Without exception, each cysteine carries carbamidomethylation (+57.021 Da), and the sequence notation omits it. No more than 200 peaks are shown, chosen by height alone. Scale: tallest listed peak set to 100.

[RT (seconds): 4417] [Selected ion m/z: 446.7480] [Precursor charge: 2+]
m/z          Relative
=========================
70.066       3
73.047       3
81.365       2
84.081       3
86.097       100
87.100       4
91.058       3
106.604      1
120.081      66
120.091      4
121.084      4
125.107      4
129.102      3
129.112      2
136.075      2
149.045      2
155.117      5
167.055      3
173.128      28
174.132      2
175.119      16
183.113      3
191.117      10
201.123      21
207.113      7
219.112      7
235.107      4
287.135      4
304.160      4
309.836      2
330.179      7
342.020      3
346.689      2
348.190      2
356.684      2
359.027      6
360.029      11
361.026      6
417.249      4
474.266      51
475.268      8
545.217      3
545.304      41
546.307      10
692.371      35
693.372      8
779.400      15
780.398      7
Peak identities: y_1 +R 175.119, y_2 +E 304.160, y_3 +I 417.249, y_4 +G 474.266, y_5 +A 545.304, y_6 +F 692.371, y_6++ 346.689, y_7 +S 779.400, b_2 +LS 201.123, b_3 +F 348.190, y_2-NH3 287.135, b_2-H2O 183.113, b_3-H2O 330.179, a_2 173.128, int(FA-CO) 191.117, int(SF-CO) 207.113, int(FA) 219.112, int(SF) 235.107, immonium L/I 86.097, immonium F 120.081, immonium R 129.112, immonium L/I iso1 87.100, immonium F iso1 121.084, a_2 iso1 174.132, y_4 iso1 475.268, y_5 iso1 546.307, y_6 iso1 693.372, y_7 iso1 780.398
Best candidate: LSFAGIER (confidence 0.99)
Elemental formula: C40H65N11O12; Precursor error: +0.0 ppm; Intensity explained: 87%; Cleavages seen: 7 of 7; Protein match: Dihydrolipoyllysine-residue succinyltransferase component of 2-oxoglutarate dehydrogenase complex (BATR1942_08350, A0ABM5LXY8); Order taken from the database: none

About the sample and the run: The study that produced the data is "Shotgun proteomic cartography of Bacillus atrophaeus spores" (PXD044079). Organism(s): Bacillus atrophaeus ATCC 9372. The peptides come from proteins digested with trypsin. Spectra from Q Exactive HF.